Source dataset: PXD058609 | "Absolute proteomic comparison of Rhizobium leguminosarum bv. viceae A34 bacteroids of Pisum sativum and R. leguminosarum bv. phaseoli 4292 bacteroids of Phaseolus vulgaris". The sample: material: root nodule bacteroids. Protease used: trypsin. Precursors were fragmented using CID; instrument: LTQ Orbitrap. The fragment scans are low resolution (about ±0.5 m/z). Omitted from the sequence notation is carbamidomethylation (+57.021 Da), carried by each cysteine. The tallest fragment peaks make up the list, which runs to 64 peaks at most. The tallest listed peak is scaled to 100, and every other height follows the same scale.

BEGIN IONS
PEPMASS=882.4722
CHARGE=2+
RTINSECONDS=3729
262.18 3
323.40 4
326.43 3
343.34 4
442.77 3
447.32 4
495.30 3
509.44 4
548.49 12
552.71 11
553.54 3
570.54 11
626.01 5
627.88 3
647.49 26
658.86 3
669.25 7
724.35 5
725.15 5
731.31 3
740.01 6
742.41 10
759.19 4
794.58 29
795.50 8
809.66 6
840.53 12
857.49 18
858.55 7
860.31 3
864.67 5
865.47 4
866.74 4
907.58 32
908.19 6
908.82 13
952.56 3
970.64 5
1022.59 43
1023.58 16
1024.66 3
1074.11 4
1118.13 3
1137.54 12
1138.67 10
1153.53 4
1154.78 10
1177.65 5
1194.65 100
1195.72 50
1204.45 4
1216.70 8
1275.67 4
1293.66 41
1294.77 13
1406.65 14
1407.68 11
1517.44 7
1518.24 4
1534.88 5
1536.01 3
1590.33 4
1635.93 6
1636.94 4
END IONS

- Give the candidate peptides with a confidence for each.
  {"KTQLVGDDLFVTNSAR": "99%"}

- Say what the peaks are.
  447.32: y4, 548.49: y5, 570.54: b5, 647.49: y6, 724.35: b7-H2O, 742.41: b7, 794.58: y7, 795.50: y7 isotope, 840.53: b8-NH3, 857.49: b8, 858.55: b8 isotope, 907.58: y8, 952.56: b9-H2O, 970.64: b9, 1022.59: y9, 1023.58: y9 isotope, 1137.54: y10, 1138.67: y10 isotope, 1177.65: y11-NH3, 1194.65: y11, 1195.72: y11 isotope, 1216.70: b11, 1275.67: y12-H2O, 1293.66: y12, 1294.77: y12 isotope, 1406.65: y13, 1407.68: y13 isotope, 1534.88: y14, 1536.01: y14 isotope, 1635.93: y15, 1636.94: y15 isotope

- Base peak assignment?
  What appears at m/z 1194.65 is y11, namely the last 11 residues (GDDLFVTNSAR), charge 1+.

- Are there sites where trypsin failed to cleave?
  1 missed: after K1.